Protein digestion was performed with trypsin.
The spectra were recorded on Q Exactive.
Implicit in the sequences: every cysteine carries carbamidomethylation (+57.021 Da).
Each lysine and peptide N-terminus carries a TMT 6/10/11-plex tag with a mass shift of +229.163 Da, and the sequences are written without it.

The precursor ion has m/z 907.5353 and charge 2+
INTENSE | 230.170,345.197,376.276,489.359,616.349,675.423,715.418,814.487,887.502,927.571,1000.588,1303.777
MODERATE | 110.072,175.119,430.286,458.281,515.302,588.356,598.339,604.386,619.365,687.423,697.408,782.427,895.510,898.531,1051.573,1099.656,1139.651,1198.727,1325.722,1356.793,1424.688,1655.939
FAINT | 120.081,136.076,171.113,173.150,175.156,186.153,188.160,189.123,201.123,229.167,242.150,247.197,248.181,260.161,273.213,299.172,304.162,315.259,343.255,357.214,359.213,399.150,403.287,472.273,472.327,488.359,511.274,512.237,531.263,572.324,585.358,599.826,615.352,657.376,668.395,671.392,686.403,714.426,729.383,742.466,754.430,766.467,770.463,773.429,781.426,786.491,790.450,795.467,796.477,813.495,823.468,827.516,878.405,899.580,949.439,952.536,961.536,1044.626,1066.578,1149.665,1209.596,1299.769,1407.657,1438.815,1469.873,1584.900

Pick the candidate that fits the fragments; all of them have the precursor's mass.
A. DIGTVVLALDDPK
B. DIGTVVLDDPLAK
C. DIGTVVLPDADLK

C, DIGTVVLPDADLK.

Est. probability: 0.99
Fragment ions: y(6) (887.502) | y(2) (489.359) | b(6) (814.487) | whole tag (230.170) | b(5) (715.418) | b(1) (345.197) | b(7) (927.571) | b(4) (616.349) | y(1) (376.276) | y(4) (675.423) | y(7) (1000.588) | b(2) (458.281) | y(8) (1099.656) | a(2) (430.286) | a(5) (687.423) | b(3) (515.302) | b(5)-H2O (697.408) | y(11) (1356.793) | b(9) (1139.651) | b(11) (1325.722) | a(4) (588.356) | parent-H2O²⁺ (898.531) | y(3) (604.386) | b(4)-H2O (598.339) | y(9) (1198.727) | y(12) (1469.873) | a(6) (786.491) | y(5) (790.450) | internal-PDAD (399.150) | b(6)-H2O (796.477) | y(10) (1299.769) | internal-PDADL (512.237) | internal-IG (171.113) | a(7) (899.580) | internal-TV (201.123) | internal-GTVV (357.214) | y(5)-NH3 (773.429)